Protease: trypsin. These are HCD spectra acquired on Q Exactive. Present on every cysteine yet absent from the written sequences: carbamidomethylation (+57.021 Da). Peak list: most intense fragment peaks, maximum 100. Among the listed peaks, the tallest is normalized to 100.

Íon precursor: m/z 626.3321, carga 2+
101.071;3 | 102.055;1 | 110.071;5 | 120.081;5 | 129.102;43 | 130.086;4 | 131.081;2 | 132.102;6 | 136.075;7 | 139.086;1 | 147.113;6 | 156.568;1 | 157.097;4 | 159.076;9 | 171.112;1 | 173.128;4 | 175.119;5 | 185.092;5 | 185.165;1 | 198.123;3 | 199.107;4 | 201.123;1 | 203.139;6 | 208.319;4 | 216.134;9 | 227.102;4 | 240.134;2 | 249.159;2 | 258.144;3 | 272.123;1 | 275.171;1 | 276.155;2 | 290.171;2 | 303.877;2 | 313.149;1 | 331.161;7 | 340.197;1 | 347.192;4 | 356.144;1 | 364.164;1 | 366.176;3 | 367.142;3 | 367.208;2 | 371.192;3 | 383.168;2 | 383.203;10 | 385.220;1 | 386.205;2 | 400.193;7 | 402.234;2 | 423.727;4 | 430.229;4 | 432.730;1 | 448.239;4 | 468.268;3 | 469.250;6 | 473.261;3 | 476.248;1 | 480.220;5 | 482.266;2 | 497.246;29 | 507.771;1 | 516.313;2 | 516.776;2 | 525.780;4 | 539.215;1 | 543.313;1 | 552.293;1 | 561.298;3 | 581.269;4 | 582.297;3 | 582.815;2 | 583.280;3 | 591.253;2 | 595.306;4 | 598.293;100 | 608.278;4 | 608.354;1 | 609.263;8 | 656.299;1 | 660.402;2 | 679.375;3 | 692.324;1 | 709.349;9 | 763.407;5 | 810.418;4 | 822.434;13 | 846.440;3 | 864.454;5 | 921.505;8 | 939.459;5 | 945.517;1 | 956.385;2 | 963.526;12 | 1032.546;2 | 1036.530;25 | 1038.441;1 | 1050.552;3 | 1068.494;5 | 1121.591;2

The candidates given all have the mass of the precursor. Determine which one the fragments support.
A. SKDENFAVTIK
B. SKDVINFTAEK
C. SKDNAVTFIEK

B fits best. A count of matched b and y ions gives 6 for A, 14 for B and 7 for C.

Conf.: secure
Explained peaks: 147.113: y1 | 276.155: y2 | 347.192: y3 | 448.239: y4 | 595.306: y5 | 709.349: y6 | 822.434: y7 | 921.505: y8 | 1036.530: y9 | 582.815: y10^2+ | 216.134: b2 | 331.161: b3 | 430.229: b4 | 543.313: b5 | 129.102: y1-18 | 130.086: y1-17 | 258.144: y2-18 | 692.324: y6-17 | 198.123: b2-18 | 199.107: b2-17 | 313.149: b3-18 | 402.234: a4 | 476.248: int(INFT) | 102.055: imm E | 120.081: imm F